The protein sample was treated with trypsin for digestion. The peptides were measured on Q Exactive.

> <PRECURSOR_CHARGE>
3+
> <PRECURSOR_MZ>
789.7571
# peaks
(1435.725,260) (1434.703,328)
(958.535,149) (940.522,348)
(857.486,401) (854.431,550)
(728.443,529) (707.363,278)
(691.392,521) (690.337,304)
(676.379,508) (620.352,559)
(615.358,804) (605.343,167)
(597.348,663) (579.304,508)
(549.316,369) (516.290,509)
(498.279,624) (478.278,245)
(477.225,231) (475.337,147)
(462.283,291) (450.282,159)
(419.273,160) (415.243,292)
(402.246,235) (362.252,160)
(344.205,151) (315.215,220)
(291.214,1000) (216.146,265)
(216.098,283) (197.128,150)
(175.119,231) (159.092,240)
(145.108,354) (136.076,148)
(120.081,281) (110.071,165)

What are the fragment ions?
y1 +K[iTRAQ4plex]	291.214
y2 +Q	419.273
y3 +C[Carbamidomethyl]	579.304
y4 +Q	707.363
y5 +F	854.431
b1 +[iTRAQ4plex]-A	216.146
b2 +Q	344.205
b3 +A	415.243
b4 +T	516.290
b5 +V	615.358
b6 +L	728.443
b7 +E	857.486
b8 +T	958.535
y2-NH3	402.246
y4-NH3	690.337
b4-H2O	498.279
b5-H2O	597.348
b8-H2O	940.522
int NT	216.098
immonium F	120.081
intact tag	145.108

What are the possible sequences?
[iTRAQ4plex]-AQATVLETLNTNLFQC[Carbamidomethyl]QK[iTRAQ4plex]
Estimated probability: 99%

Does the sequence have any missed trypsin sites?
No, none.

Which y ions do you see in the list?
y1, y2, y3, y4 and y5.

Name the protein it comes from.
Flagellum-associated coiled-coil domain-containing protein 1 (Flacc1, Q8BVM7), residues 323 to 340.

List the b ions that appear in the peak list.
b1, b2, b3, b4, b5, b6, b7 and b8.